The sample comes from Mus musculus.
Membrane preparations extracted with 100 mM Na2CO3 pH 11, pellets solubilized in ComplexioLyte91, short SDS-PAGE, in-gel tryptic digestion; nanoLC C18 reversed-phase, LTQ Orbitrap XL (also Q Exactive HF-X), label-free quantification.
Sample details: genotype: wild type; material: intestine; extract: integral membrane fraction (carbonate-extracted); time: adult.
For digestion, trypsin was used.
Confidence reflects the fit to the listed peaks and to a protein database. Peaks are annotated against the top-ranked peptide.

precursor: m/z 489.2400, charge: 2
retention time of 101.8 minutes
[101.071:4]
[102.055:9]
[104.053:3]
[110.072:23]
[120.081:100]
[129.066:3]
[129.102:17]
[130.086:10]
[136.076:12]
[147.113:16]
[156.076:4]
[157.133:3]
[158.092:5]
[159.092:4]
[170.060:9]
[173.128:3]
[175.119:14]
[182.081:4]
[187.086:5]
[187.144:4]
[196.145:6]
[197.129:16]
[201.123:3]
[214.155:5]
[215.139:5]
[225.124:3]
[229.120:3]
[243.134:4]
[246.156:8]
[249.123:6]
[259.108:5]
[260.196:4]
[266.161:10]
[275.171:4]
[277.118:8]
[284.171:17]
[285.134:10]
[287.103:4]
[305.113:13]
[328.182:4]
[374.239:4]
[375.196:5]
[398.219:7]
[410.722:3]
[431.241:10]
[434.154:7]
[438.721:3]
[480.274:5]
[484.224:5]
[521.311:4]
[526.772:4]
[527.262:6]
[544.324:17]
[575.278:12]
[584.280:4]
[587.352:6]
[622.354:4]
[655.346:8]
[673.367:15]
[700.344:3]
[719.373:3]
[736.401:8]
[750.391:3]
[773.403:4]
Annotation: y1 = 147.113, y2 = 284.171, y3 = 431.241, y4 = 544.324, y5 = 673.367, y6++ = 410.722, b2 = 305.113, b3 = 434.154, y1-H2O = 129.102, y1-NH3 = 130.086, y2-H2O = 266.161, y5-H2O++ = 328.182, b2-H2O = 287.103, a2 = 277.118, internal EL-CO = 215.139, internal EL-H2O = 225.124, internal EL = 243.134, internal FH = 285.134, internal LFH = 398.219, internal ELFH = 527.262, imm E = 102.055, imm H = 110.072, imm F = 120.081
First choice: (fo)-EFELFHK - high
PTMs: formylation on the N-terminus
Formula: C47H64N10O13
Monoisotopic mass: 976.4654 Da
Mass error: +0.0 ppm
Bonds covered: 6 of 6
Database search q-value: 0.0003
Protein match: Sucrase-isomaltase, intestinal (Mgam, A0A571BF69)
Location: 487-493
Organism: Mus musculus
Neutral mass: 976.465 Da